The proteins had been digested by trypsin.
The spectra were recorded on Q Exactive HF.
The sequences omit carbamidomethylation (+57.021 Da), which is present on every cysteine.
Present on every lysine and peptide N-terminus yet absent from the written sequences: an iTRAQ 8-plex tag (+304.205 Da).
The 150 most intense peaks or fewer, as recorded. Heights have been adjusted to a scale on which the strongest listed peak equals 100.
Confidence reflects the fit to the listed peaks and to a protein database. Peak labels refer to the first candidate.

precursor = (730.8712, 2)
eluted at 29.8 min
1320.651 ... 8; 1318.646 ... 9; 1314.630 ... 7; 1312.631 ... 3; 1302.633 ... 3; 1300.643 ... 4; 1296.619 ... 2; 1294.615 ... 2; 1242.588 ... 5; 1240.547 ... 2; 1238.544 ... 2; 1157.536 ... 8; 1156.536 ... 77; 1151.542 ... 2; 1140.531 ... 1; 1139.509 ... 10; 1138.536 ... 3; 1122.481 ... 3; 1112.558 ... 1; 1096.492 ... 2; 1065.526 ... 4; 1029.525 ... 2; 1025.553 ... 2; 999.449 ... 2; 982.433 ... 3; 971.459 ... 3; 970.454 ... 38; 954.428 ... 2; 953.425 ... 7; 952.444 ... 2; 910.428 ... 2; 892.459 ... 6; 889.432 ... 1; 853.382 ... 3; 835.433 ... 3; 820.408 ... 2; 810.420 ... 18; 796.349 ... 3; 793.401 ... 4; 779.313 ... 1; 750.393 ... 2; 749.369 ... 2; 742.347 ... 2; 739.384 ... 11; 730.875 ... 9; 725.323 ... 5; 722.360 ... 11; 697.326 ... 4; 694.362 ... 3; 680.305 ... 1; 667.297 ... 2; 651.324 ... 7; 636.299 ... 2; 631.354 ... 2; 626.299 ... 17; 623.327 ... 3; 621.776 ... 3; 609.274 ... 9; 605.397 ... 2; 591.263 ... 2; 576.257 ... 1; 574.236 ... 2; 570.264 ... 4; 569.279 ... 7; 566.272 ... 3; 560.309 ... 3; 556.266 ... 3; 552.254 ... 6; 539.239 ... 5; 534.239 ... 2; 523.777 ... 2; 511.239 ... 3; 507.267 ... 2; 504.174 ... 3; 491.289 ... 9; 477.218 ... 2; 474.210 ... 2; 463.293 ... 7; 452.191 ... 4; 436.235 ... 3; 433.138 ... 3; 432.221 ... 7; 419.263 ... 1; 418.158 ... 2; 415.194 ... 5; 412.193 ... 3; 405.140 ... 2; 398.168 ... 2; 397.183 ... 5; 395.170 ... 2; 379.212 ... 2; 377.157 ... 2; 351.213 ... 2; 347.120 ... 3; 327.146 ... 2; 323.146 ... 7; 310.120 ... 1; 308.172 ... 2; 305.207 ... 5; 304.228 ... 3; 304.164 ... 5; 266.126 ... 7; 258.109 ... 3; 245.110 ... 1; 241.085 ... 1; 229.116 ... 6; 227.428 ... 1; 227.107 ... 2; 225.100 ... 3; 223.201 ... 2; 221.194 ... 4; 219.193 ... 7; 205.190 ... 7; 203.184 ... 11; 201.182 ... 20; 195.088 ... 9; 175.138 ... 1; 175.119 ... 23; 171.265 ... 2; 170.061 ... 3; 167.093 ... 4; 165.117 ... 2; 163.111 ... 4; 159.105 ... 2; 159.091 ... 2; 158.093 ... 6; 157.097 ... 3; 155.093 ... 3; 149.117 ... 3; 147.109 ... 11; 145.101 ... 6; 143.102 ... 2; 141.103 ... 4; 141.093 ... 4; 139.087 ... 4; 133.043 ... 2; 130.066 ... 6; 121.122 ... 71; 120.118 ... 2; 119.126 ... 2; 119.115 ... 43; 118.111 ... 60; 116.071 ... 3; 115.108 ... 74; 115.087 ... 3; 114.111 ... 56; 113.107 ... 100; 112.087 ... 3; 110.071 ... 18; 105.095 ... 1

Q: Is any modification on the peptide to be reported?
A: No, none.

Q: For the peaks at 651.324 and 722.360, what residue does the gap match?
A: It works out to 71.036, which fits alanine (A) (residue mass 71.037).

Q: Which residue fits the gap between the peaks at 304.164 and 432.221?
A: A difference of 128.057 is observed; it matches glutamine (Q), residue mass 128.059.

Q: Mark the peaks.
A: y1 = 175.119; y2 = 304.164; y3 = 432.221; y4 = 569.279; y5 = 626.299; y6 = 739.384; y7 = 810.420; y8 = 970.454; b1 = 491.289; b2 = 651.324; b3 = 722.360; b4 = 835.433; b5 = 892.459; b6 = 1029.525; y1-17 = 158.093; y3-17 = 415.194; y4-17 = 552.254; y5-17 = 609.274; y7-17 = 793.401; y8-18 = 952.444; y8-17 = 953.425; y8-17(2+) = 477.218; a1 = 463.293; a2 = 623.327; a3 = 694.362; prec(2+) = 730.875; int. IGH = 308.172; int. GHQ = 323.146; int. HQE-18 = 377.157; int. AIGH = 379.212; int. HQE = 395.170; int. GHQE = 452.191; imm H = 110.071; imm R-17 = 112.087; imm C(cam) = 133.043; imm W = 159.091; reporter = 113.107; reporter = 114.111; reporter = 115.108; reporter = 118.111; reporter = 119.115; reporter = 120.118; reporter = 121.122; y8-17+i = 954.428; y8+i = 971.459

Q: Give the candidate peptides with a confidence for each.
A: WCAIGHQER (very strong)

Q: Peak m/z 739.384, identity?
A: That peak, m/z 739.384, is y6: the last 6 residues (IGHQER), charge 1+.

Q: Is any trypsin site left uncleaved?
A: No.